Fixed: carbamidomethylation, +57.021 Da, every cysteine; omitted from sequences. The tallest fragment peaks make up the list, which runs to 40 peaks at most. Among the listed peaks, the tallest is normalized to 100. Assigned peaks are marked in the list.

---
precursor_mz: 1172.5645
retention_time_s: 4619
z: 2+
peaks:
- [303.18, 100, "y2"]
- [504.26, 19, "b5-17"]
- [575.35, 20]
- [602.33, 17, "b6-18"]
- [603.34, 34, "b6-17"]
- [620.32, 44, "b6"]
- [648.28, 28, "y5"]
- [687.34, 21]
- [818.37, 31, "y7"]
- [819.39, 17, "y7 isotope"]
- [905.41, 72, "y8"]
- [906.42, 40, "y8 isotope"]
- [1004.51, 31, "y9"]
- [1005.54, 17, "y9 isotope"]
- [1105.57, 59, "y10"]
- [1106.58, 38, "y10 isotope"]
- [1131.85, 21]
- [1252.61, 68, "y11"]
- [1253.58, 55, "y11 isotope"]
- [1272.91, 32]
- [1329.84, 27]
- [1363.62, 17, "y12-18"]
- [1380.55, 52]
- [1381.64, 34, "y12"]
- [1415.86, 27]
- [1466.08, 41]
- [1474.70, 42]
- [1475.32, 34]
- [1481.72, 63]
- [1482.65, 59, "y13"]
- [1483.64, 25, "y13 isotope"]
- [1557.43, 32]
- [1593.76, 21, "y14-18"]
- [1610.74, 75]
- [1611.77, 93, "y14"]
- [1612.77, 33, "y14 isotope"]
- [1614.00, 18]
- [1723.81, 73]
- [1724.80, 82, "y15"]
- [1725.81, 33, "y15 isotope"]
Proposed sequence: ASFTNVIETQ[+0.9840]FTVSGLTEDQR
Match confidence: 0.65
Close rivals: ASFTNVIETQFTVSGLTEDQR as its M+1 isotope (prob. 0.20)
A deamidated peptide is hard to tell from a heavier isotope of the unmodified one.
Measured neutral mass: 2343.114 Da

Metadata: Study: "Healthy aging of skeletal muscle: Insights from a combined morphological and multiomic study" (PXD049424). Organism: Homo sapiens. Proteins were cut into peptides with trypsin. Fragmentation by HCD; spectra measured on Orbitrap Fusion Lumos. Fragment tolerance: 0.5 m/z.